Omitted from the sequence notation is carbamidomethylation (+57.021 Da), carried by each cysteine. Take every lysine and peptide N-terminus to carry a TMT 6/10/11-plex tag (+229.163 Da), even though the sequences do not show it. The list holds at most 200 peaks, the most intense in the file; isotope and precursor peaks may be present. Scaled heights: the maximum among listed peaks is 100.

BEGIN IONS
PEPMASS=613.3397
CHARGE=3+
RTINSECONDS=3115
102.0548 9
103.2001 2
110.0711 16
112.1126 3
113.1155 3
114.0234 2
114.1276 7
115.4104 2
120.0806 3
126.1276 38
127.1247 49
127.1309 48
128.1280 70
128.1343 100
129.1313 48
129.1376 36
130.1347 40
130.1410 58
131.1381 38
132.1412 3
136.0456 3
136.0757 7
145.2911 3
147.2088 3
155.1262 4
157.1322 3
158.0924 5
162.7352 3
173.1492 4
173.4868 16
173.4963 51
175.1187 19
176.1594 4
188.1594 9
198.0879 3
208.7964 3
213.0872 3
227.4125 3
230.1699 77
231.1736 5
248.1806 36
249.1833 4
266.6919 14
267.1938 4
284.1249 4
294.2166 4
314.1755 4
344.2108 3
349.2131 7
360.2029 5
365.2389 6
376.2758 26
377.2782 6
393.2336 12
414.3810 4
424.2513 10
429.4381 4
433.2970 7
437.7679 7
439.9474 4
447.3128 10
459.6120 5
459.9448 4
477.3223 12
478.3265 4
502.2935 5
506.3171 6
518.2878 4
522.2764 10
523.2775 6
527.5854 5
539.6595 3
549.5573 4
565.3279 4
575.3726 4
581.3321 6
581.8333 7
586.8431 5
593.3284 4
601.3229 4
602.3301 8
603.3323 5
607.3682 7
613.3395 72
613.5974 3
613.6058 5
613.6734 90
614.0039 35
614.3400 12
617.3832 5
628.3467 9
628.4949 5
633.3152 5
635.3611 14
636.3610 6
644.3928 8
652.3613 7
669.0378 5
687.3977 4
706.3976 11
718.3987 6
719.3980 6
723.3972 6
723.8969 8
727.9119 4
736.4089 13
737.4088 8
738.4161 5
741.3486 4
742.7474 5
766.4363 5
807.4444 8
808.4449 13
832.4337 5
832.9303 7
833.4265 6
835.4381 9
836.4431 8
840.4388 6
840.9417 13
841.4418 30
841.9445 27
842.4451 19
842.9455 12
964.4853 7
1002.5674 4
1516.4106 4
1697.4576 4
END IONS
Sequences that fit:
#1 YLEAEENVEKR (almost certain)
PTMs: only the fixed ones
Formula: C75[13C]8H134N18[15N]2O26
Monoisotopic mass: 1836.9987 Da
Error: -0.8 ppm
Matched intensity: 62%
Bond coverage: 8 of 10
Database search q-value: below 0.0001
Neutral mass: 1836.997 Da
Order not fixed by the main ion series: N7-E9
Peak labels:
102.0548: Imm-E
126.1276: reporter
127.1247: reporter
127.1309: reporter
128.1280: reporter
128.1343: reporter
129.1313: reporter
129.1376: reporter
130.1347: reporter
130.1410: reporter
131.1381: reporter
132.1412: reporter+i
136.0757: Imm-Y
158.0924: y(1)-NH3
175.1187: y(1)
230.1699: whole tag
231.1736: whole tag+i
266.6919: y(2)²⁺
267.1938: y(2)²⁺+i
365.2389: a(1)
393.2336: b(1)
437.7679: y(5)²⁺
502.2935: y(6)²⁺
506.3171: b(2)
593.3284: y(8)-H2O²⁺
602.3301: y(8)²⁺
607.3682: a(3)
613.3395: precursor³⁺
613.6734: precursor³⁺+i
614.0039: precursor³⁺+2i
614.3400: precursor³⁺+3i
635.3611: b(3)
636.3610: b(3)+i
644.3928: y(3)-NH3
706.3976: b(4)
723.3972: y(10)²⁺
723.8969: y(10)²⁺+i
807.4444: a(5)
835.4381: b(5)
836.4431: b(5)+i
964.4853: b(6)

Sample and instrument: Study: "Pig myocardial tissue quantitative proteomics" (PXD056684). The sample material stems from Sus scrofa domesticus. Sample details: strain: Large White; material: myocardial tissue. Proteolysis was carried out with trypsin. MS2 spectra: HCD, acquired on Orbitrap Fusion.